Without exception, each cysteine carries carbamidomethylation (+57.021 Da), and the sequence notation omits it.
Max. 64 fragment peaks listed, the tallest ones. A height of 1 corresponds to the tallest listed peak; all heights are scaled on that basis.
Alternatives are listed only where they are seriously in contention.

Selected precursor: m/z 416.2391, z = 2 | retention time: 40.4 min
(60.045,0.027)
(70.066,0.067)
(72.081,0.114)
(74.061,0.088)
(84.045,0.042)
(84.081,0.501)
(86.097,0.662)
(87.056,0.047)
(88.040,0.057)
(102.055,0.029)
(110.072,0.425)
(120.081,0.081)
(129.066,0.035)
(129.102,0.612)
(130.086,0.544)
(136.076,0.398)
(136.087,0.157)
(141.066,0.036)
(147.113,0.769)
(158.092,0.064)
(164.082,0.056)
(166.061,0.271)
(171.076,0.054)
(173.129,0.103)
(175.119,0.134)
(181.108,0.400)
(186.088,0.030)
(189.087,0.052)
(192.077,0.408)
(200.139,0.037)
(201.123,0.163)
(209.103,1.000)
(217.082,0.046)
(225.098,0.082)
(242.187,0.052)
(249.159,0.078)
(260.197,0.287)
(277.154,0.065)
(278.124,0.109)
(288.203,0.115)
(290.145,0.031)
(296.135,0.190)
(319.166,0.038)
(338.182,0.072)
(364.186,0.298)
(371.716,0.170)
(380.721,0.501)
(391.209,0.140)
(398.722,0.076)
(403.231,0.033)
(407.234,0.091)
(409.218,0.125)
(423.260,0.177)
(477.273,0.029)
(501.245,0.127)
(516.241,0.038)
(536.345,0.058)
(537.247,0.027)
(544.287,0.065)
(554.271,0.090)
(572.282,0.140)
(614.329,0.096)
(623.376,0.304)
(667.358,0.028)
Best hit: AHSIYLK [near certain]
Molecular formula: C39H62N10O10
Calculated mass: 830.4650 Da
Precursor error: -1.7 ppm
Explained intensity: 79%
Bond coverage: 6 of 6
Source protein: Putative nuclease (PBR_2280, D8DYM2)
Location: 27-33
Protein's organism: Segatella baroniae
Observed mass: 830.464 Da
Order not shown by the fragments: none
Ions assigned:
- 60.05: immonium S
- 84.08: immonium K-17
- 86.10: immonium L/I
- 110.07: immonium H
- 129.10: y1-18
- 130.09: y1-17
- 136.08: immonium Y
- 147.11: y1
- 173.13: int. SI-28
- 181.11: a2
- 201.12: int. SI
- 209.10: b2
- 225.10: int. HS
- 242.19: y2-18
- 249.16: int. IY-28
- 260.20: y2
- 277.15: int. IY
- 278.12: b3-18
- 296.14: b3
- 338.18: int. HSI
- 364.19: int. SIY
- 371.72: y6-18^2+
- 380.72: y6^2+
- 391.21: b4-18
- 407.23: prec-18^2+
- 409.22: b4
- 423.26: y3
- 477.27: int. SIYL
- 501.25: int. HSIY
- 536.35: y4
- 544.29: a5
- 554.27: b5-18
- 572.28: b5
- 623.38: y5
- 667.36: b6-18

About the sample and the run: Species sampled: Segatella baroniae B14. Sample conditions: strain: B14; material: cells; medium: M2-B. Enzyme used for proteolysis: trypsin. Spectra were acquired by HCD fragmentation; the instrument was Q Exactive HF.